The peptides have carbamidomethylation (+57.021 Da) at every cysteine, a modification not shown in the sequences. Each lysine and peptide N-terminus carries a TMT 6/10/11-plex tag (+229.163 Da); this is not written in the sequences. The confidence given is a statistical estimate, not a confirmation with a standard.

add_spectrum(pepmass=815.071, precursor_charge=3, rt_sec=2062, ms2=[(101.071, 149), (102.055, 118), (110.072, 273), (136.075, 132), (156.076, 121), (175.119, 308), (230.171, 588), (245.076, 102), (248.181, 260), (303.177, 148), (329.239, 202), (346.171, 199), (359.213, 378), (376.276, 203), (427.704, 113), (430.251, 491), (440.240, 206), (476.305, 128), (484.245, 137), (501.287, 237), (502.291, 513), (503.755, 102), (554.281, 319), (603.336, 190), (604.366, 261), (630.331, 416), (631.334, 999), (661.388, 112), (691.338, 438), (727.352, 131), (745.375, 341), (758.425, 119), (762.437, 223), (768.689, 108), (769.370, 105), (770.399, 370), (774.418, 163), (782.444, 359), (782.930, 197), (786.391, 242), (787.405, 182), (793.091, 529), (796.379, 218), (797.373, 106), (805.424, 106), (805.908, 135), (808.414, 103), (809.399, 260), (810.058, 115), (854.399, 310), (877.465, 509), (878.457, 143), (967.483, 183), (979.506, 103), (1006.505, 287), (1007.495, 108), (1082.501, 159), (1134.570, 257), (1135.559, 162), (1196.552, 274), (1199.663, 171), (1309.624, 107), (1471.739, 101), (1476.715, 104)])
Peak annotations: 230.17 -> whole tag | 877.47 -> b6 | 691.34 -> y5 | 554.28 -> y4 | 854.40 -> y6 | 175.12 -> y1 | 1006.51 -> b7 | 1196.55 -> y9 | 110.07 -> imm H | 604.37 -> b3 | 809.40 -> precursor-17^3 | 1134.57 -> b8 | 762.44 -> b5 | 440.24 -> y3 | 329.24 -> b1 | 346.17 -> y5^2 | 967.48 -> y7 | 1082.50 -> y8 | 101.07 -> imm Q | 303.18 -> y2 | 484.25 -> y7^2 | 136.08 -> imm Y | 476.31 -> b2 | 102.06 -> imm E | 427.70 -> y6^2 | 661.39 -> b4 | 1309.62 -> y10 | 1476.72 -> b11
Candidate: VFQGTDEQLNDLYHNHQR (99%)
Bond coverage: 17 of 17
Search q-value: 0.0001
Precursor neutral mass: 2442.191 Da
Residues whose order the peaks leave open: none

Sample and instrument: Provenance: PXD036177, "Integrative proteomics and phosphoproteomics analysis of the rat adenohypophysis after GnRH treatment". This one is from Rattus norvegicus. Recorded for this sample: material: adenohypophysis; multiplexed conditions: negative control and GnRH (gonadorelin) treated. Proteolysis: trypsin. MS/MS on Q Exactive HF, fragmentation by HCD.